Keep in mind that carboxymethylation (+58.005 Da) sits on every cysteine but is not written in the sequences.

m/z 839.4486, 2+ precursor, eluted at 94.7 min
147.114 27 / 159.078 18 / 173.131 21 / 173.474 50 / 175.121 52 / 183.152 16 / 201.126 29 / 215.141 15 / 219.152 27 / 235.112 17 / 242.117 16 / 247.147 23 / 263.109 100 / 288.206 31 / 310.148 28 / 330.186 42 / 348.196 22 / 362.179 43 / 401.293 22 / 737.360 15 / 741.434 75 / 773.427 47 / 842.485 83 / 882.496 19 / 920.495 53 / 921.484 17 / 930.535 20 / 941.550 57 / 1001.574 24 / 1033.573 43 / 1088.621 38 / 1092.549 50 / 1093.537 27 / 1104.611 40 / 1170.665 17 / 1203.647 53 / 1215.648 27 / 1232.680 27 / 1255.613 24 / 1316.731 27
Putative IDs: {"VM[+31.9898]VLDFVTPTPLGTR": "85%", "other": "15%"}
Error: +1.1 ppm | Explained intensity: 54% | Backbone bonds with an ion: 8 of 14 | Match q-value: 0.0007 | Precursor neutral mass: 1676.883 Da | Order not shown by the fragments: V1-M2, P9-T14
Assignments:
159.078: int. GT
173.131: int. VT-CO
175.121: y1+
201.126: int. VT
219.152: int. FV-CO
235.112: a2+
247.147: int. FV
263.109: b2+
330.186: int. FVT-H2O
348.196: int. FVT
362.179: b3+
737.360: b6+
741.434: y7+
842.485: y8+
941.550: y9+
1088.621: y10+
1203.647: y11+
1316.731: y12+

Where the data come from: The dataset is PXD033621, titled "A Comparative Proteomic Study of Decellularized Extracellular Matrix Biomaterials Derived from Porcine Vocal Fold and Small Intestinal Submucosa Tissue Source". Source organism: Sus scrofa. Recorded for this sample: material: small intestinal submucosa; treatment: decellularized (commercial). Proteins were subjected to digestion with trypsin. The measurements were made on Orbitrap Fusion.